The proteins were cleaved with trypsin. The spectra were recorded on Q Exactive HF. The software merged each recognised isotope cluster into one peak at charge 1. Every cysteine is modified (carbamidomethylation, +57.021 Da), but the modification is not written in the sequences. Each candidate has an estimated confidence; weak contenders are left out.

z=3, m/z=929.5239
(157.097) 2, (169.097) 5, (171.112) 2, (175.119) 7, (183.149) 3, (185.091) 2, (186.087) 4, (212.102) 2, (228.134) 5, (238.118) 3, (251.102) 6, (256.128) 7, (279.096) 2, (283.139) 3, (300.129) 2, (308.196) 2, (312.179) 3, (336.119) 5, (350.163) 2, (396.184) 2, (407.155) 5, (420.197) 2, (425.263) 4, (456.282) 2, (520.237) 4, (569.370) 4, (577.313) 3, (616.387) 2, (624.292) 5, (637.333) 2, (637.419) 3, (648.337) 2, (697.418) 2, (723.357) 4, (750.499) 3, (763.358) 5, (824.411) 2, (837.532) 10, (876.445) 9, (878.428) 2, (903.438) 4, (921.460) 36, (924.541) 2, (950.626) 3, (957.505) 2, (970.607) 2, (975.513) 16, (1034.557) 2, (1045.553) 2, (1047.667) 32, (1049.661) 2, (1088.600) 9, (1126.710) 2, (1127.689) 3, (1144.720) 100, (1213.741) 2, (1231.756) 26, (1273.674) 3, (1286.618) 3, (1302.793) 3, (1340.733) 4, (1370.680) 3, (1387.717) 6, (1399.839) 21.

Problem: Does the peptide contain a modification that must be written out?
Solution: No, there is none to report.

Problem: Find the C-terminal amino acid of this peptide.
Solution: That is arginine (R).

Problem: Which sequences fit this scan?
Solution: DYGALKDIVINANPASPPISLLVLHR
Match confidence: 99%

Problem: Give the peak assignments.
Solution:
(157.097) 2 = int. SP-CO, (169.097) 5 = int. PA, (171.112) 2 = unknown, (175.119) 7 = y1, (183.149) 3 = unknown, (185.091) 2 = int. SP, (186.087) 4 = int. NA, (212.102) 2 = int. NP, (228.134) 5 = int. IN, (238.118) 3 = int. PAS-H2O, (251.102) 6 = a2, (256.128) 7 = int. PAS, (279.096) 2 = b2, (283.139) 3 = int. ANP, (300.129) 2 = int. NAN, (308.196) 2 = int. PPI, (312.179) 3 = y2, (336.119) 5 = b3, (350.163) 2 = unknown, (396.184) 2 = unknown, (407.155) 5 = b4, (420.197) 2 = unknown, (425.263) 4 = y3, (456.282) 2 = int. KDIV, (520.237) 4 = b5, (569.370) 4 = unknown, (577.313) 3 = unknown, (616.387) 2 = y11^2, (624.292) 5 = unknown, (637.333) 2 = b12^2, (637.419) 3 = y5, (648.337) 2 = b6, (697.418) 2 = unknown, (723.357) 4 = unknown, (750.499) 3 = y6, (763.358) 5 = b7, (824.411) 2 = unknown, (837.532) 10 = y7, (876.445) 9 = b8, (878.428) 2 = unknown, (903.438) 4 = unknown, (921.460) 36 = unknown, (924.541) 2 = unknown, (950.626) 3 = y8, (957.505) 2 = b9-H2O, (970.607) 2 = unknown, (975.513) 16 = b9, (1034.557) 2 = unknown, (1045.553) 2 = unknown, (1047.667) 32 = y9, (1049.661) 2 = unknown, (1088.600) 9 = b10, (1126.710) 2 = y10-H2O, (1127.689) 3 = y10-NH3, (1144.720) 100 = y10, (1213.741) 2 = y11-H2O, (1231.756) 26 = y11, (1273.674) 3 = b12, (1286.618) 3 = unknown, (1302.793) 3 = y12, (1340.733) 4 = unknown, (1370.680) 3 = b13-NH3, (1387.717) 6 = b13, (1399.839) 21 = y13.

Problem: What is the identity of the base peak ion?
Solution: The peak at m/z 1144.720 is the ion y10, which here means the last 10 residues (PPISLLVLHR), charge 1+.

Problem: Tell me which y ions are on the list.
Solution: y1, y2, y3, y5, y6, y7, y8, y9, y10, y11, y12 and y13.